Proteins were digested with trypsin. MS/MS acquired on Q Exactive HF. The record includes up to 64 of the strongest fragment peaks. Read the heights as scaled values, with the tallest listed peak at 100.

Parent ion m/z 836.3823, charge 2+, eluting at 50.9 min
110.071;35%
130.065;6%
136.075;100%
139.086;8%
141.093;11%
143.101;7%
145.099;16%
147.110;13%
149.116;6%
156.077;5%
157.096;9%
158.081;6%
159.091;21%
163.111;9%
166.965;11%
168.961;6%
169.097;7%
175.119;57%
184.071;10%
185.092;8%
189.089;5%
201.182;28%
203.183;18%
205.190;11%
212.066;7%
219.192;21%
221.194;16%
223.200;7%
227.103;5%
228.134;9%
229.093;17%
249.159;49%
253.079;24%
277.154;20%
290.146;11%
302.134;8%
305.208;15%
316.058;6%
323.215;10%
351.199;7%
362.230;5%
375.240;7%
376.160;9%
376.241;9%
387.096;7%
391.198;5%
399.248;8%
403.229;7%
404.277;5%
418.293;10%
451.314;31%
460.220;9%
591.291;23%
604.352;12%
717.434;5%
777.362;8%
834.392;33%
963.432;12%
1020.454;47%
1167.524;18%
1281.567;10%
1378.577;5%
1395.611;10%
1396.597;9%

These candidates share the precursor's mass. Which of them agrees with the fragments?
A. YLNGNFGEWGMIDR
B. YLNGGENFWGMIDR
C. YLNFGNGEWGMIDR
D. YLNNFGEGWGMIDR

Selected: D, YLNNFGEGWGMIDR. For the b and y ions, the match counts are 10 for A, 10 for B, 10 for C and 12 for D.

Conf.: 99%
What each peak is:
  136.075 imm Y
  159.091 imm W
  175.119 y1
  228.134 int LN
  229.093 int NN
  249.159 a2
  277.154 b2
  290.146 y2
  376.160 int NNF
  391.198 b3
  403.229 y3
  591.291 y5
  834.392 y7
  963.432 y8
  1020.454 y9
  1167.524 y10
  1281.567 y11
  1378.577 y12-NH3
  1395.611 y12